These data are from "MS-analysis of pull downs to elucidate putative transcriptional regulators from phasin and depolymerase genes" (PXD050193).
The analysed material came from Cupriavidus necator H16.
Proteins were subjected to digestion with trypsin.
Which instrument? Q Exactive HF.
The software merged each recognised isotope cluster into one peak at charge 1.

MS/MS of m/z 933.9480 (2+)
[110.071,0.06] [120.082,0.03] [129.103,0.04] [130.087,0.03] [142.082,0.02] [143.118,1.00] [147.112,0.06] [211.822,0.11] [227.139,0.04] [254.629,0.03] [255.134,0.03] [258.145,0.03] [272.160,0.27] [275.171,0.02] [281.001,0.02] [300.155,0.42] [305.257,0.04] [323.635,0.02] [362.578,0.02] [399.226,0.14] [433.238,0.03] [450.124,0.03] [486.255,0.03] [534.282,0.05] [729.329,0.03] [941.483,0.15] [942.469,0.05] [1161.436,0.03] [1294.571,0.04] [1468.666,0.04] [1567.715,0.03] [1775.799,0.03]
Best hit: [Carbamidomethyl]-IEVSSESHPFYTGTQK (0.70)
Observed mass: 1865.881 Da
What each peak is:
m/z 143.12: a1
m/z 300.16: b2
m/z 272.16: a2
m/z 941.48: y8
m/z 399.23: b3
m/z 147.11: y1
m/z 110.07: immonium H
m/z 534.28: y5
m/z 1468.67: y13
m/z 129.10: y1-H2O
m/z 486.26: b4
m/z 1567.72: y14
m/z 258.15: y2-NH3
m/z 130.09: y1-NH3
m/z 433.24: y4
m/z 120.08: immonium F
m/z 275.17: y2